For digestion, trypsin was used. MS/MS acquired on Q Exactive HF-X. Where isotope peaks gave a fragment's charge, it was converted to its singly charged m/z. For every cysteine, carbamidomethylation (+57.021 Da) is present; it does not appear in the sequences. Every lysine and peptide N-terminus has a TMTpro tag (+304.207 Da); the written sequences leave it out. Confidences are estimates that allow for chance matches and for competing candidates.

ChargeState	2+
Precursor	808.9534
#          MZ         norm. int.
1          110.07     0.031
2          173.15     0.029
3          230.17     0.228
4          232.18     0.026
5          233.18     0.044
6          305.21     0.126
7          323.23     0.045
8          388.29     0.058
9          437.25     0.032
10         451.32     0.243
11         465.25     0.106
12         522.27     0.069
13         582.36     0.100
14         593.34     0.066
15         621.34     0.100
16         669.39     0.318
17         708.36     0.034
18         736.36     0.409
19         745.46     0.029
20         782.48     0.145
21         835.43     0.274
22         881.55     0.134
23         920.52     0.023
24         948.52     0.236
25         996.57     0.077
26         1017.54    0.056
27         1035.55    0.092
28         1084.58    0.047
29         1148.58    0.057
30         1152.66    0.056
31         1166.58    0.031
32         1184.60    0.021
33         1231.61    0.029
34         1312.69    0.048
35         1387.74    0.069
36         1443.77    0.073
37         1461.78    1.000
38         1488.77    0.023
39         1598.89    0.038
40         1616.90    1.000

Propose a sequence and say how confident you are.
CGVDVISMK (confidence 0.99)

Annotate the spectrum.
451.32 = y1 +K, 582.36 = y2 +M, 669.39 = y3 +S, 782.48 = y4 +I, 881.55 = y5 +V, 996.57 = y6 +D, 1152.66 = y8 +GV, 465.25 = b1 +C, 522.27 = b2 +G, 621.34 = b3 +V, 736.36 = b4 +D, 835.43 = b5 +V, 948.52 = b6 +I, 1035.55 = b7 +S, 1166.58 = b8 +M, 1017.54 = b7-H2O, 1148.58 = b8-H2O, 437.25 = a1, 593.34 = a3, 920.52 = a6, 1616.90 = precursor, 305.21 = intact tag

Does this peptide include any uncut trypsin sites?
No site was missed.

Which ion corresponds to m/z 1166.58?
The ion b8 accounts for m/z 1166.58: the first 8 residues (CGVDVISM), charge 1+.

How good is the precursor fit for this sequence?
Error in ppm: 0.0 (calculated m/z 808.9534).